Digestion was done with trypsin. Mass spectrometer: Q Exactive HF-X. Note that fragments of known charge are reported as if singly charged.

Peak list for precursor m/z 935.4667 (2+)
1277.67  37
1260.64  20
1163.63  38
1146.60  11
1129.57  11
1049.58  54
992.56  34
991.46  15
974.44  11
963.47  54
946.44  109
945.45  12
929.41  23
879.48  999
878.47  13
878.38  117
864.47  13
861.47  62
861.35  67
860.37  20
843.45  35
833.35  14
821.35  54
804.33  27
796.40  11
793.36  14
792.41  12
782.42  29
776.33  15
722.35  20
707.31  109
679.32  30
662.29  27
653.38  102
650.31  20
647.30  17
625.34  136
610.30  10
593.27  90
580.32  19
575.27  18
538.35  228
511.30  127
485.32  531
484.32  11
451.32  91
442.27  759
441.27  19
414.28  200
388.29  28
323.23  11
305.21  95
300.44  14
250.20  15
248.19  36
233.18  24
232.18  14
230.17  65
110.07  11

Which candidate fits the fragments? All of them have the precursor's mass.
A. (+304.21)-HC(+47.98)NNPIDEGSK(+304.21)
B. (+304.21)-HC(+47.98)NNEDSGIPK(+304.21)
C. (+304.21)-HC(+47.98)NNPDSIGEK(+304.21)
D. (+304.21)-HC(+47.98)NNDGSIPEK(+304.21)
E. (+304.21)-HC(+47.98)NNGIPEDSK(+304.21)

E. Ion matches (b and y): 9 for A, 8 for B, 8 for C, 8 for D and 15 for E.

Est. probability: 90%
Explained peaks: 110.07: Imm-H, 305.21: cleaved tag, 414.28: a1, 442.27: b1, 451.32: y1, 538.35: y2, 593.27: b2, 653.38: y3, 679.32: a3, 707.31: b3, 782.42: y4, 793.36: a4, 804.33: b4-NH3, 821.35: b4, 860.37: b5-H2O, 861.35: b5-NH3, 861.47: y5-H2O, 878.38: b5, 879.48: y5, 963.47: a6, 974.44: b6-NH3, 991.46: b6, 992.56: y6, 1049.58: y7, 1146.60: y8-NH3, 1163.63: y8, 1260.64: y9-NH3, 1277.67: y9